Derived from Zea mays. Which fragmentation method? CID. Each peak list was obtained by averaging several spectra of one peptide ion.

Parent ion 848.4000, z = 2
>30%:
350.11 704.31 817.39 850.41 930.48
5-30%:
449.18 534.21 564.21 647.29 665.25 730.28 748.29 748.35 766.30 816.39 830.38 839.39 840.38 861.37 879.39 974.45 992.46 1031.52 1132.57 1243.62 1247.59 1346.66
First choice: AMM(+15.99)VDTTILGLDDER [60%]; else AM(+15.99)MVDTTILGLDDER [40%]
Fragment annotation, taking the likeliest candidate:
b3	350.11
b4	449.18
y4	534.21
b5	564.21
y5	647.29
b6	665.25
y6	704.31
b7-18	748.29
b7	766.30
p-64^2	816.39
y7	817.39
p-18^2	839.39
b8-18	861.37
b8	879.39
y8	930.48
b9-18	974.45
b9	992.46
y9	1031.52
y10	1132.57
y11	1247.59
y12	1346.66